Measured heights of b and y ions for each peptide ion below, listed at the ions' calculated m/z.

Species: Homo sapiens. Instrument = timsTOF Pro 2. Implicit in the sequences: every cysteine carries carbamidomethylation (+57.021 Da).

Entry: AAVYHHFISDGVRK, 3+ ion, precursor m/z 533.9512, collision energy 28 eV
242.150: 17 [b3], 303.214: 31 [y2], 402.282: 21 [y3], 413.703: 35 [b7++],
459.304: 46 [y4], 461.261: 41 [y8++], 470.245: 37 [b8++], 529.791: 22 [y9++],
542.272: 21 [b5], 574.331: 41 [y5], 598.320: 34 [y10++], 661.363: 83 [y6],
679.331: 65 [b6], 679.852: 33 [y11++], 727.370: 24 [b13++], 729.386: 100 [y12++],
764.905: 22 [y13++], 774.447: 30 [y7], 826.399: 35 [b7], 921.515: 30 [y8],
1058.574: 10 [y9]

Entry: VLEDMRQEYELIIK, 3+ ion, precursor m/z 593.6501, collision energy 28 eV
260.197: 56 [y2], 342.202: 37 [b3], 486.365: 30 [y4], 596.340: 46 [y9++],
615.408: 43 [y5], 661.860: 53 [y10++], 719.374: 37 [y11++], 783.895: 100 [y12++],
840.437: 35 [y13++]

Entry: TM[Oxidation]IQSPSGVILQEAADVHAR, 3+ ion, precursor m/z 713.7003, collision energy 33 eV
362.174: 55 [b3], 383.215: 58 [y3], 434.717: 65 [y8++], 482.283: 19 [y4],
490.233: 42 [b4], 498.746: 54 [y9++], 577.265: 68 [b5], 597.310: 17 [y5],
611.831: 52 [y11++], 668.347: 75 [y6], 733.392: 53 [y14++], 739.385: 53 [y7],
781.918: 78 [y15++], 818.371: 78 [b8], 825.434: 52 [y16++], 868.427: 100 [y8],
889.463: 69 [y17++], 917.440: 88 [b9], 946.005: 71 [y18++], 996.486: 45 [y9],
1030.524: 63 [b10], 1109.570: 8 [y10], 1143.608: 34 [b11], 1222.654: 29 [y11]

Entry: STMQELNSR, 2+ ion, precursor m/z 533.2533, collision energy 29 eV
262.151: 4 [y2], 320.127: 1 [b3], 376.194: 13 [y3], 448.186: 1 [b4],
489.278: 8 [y4], 577.229: 4 [b5], 618.321: 89 [y5], 690.313: 1 [b6],
746.379: 100 [y6], 804.356: 1 [b7], 877.420: 58 [y7], 891.388: 1 [b8],
978.467: 2 [y8]

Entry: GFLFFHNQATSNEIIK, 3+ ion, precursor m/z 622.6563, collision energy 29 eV
318.181: 45 [b3], 432.214: 52 [b7++], 465.250: 30 [b4], 496.243: 22 [b8++],
531.761: 50 [b9++], 559.296: 51 [y10++], 616.366: 19 [y5], 627.826: 99 [y11++],
701.360: 60 [y12++], 703.398: 57 [y6], 749.377: 34 [b6], 774.894: 66 [y13++],
804.446: 39 [y7], 831.436: 100 [y14++], 875.483: 55 [y8], 1003.542: 47 [y9],
1117.585: 28 [y10], 1254.644: 8 [y11]

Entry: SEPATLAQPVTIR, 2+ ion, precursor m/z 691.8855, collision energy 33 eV
385.172: 35 [b4], 389.251: 32 [y3], 486.219: 27 [b5], 585.372: 56 [y5],
599.304: 49 [b6], 670.341: 16 [b7], 713.430: 48 [y6], 784.468: 53 [y7],
798.399: 25 [b8], 897.552: 100 [y8], 998.599: 42 [y9], 1069.636: 11 [y10],
1166.689: 12 [y11]

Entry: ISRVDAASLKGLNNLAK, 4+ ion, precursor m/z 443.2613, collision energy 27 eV
218.150: 5 [y2], 286.164: 5 [b5++], 331.234: 14 [y3], 357.201: 7 [b7++],
357.224: 2 [b3], 365.216: 5 [y7++], 429.264: 19 [y8++], 445.277: 10 [y4],
456.293: 4 [b4], 457.259: 8 [b9++], 485.806: 5 [y9++], 521.306: 2 [b10++],
529.322: 6 [y10++], 549.817: 5 [b11++], 559.320: 24 [y5], 564.840: 7 [y11++],
571.320: 38 [b5], 600.359: 2 [y12++], 606.359: 15 [b12++], 642.357: 41 [b6],
657.872: 4 [y13++], 663.380: 4 [b13++], 672.404: 12 [y6], 707.407: 7 [y14++],
713.394: 13 [b7], 720.402: 3 [b14++], 729.425: 100 [y7], 776.944: 1 [b15++],
785.457: 1 [y15++], 800.426: 27 [b8], 857.520: 38 [y8], 913.510: 12 [b9],
970.604: 6 [y9], 1041.605: 2 [b10], 1057.636: 5 [y10], 1098.627: 3 [b11],
1128.674: 6 [y11], 1199.711: 2 [y12], 1211.711: 1 [b12]

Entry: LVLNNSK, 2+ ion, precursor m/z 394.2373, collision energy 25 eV
234.145: 40 [y2], 348.188: 23 [y3], 462.231: 32 [y4], 554.330: 15 [b5],
575.315: 100 [y5], 674.383: 24 [y6]

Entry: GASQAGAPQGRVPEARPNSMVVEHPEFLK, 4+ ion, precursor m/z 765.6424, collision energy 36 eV
260.197: 49 [y2], 407.265: 45 [y3], 415.194: 45 [b5], 499.769: 84 [y8++],
543.252: 40 [b7], 589.307: 83 [b13++], 633.361: 89 [y5], 768.363: 39 [b9],
770.420: 63 [y6], 877.456: 61 [y15++], 990.504: 47 [y17++], 998.531: 46 [y8],
1031.516: 100 [b21++], 1080.554: 62 [b12], 1145.572: 78 [b23++], 1259.155: 32 [y22++],
1526.767: 26 [y13], 1533.788: 30 [b16]

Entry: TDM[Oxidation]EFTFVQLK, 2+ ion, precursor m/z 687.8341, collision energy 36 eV
260.197: 46 [y2], 364.117: 47 [b3], 388.255: 46 [y3], 487.324: 49 [y4],
493.160: 56 [b4], 634.392: 64 [y5], 640.228: 70 [b5], 735.440: 88 [y6],
882.508: 100 [y7], 888.344: 56 [b7], 987.413: 31 [b8], 1011.551: 25 [y8],
1115.471: 28 [b9], 1158.586: 26 [y9]

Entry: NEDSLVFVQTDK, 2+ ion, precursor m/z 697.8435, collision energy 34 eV
244.093: 48 [b2], 359.120: 40 [b3], 363.187: 26 [y3], 446.152: 32 [b4],
491.246: 57 [y4], 559.236: 34 [b5], 590.314: 31 [y5], 658.304: 13 [b6],
737.383: 100 [y6], 805.373: 6 [b7], 836.451: 87 [y7], 904.441: 6 [b8],
949.535: 28 [y8], 1032.500: 11 [b9], 1036.567: 36 [y9], 1151.594: 89 [y10],
1280.637: 17 [y11]

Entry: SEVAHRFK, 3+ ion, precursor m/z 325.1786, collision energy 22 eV
294.174: 57 [y4++], 294.181: 57 [y2], 329.693: 57 [y5++], 379.227: 63 [y6++],
387.187: 80 [b4], 450.282: 100 [y3], 587.341: 78 [y4], 658.378: 81 [y5],
757.447: 35 [y6]